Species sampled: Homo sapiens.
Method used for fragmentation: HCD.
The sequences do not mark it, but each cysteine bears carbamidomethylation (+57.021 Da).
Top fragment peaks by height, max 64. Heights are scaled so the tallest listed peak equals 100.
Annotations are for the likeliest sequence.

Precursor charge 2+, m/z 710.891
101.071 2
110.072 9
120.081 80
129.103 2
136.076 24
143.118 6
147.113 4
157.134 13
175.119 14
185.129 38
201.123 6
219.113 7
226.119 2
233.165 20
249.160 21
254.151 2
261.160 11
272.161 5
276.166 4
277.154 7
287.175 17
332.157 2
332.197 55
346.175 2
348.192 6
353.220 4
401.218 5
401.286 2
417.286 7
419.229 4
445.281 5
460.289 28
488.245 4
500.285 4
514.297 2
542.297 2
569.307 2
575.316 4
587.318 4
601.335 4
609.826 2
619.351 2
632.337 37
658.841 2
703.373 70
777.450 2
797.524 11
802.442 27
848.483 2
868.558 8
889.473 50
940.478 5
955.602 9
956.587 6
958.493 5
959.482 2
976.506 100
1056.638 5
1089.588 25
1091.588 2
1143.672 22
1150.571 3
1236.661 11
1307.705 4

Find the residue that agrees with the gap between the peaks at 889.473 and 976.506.
gap=87.033; residue=serine (S); residue mass=87.032

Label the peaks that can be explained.
- y1, 175.119
- y2, 276.166
- y4, 460.289
- y5, 575.316
- y6, 632.337
- y7, 703.373
- y8, 802.442
- y9, 889.473
- y10, 976.506
- y11, 1089.588
- y12, 1236.661
- y13, 1307.705
- b2, 185.129
- b3, 332.197
- b4, 445.281
- b6, 619.351
- y10-H2O, 958.493
- y10-NH3, 959.482
- y12-H2O^2+, 609.826
- b6-H2O, 601.335
- a2, 157.134
- a4, 417.286
- internal LS, 201.123
- internal AF, 219.113
- internal FL-CO, 233.165
- internal FL, 261.160
- internal FLS, 348.192
- internal AFLS, 419.229
- F immonium, 120.081

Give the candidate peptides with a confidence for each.
LAFLSSVAGDALTR 99%

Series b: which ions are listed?
b2, b3, b4 and b6.

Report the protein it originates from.
Stalled ribosome sensor GCN1 (GCN1, Q92616), residues 2094 to 2107.

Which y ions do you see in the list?
y1, y2, y4, y5, y6, y7, y8, y9, y10, y11, y12 and y13.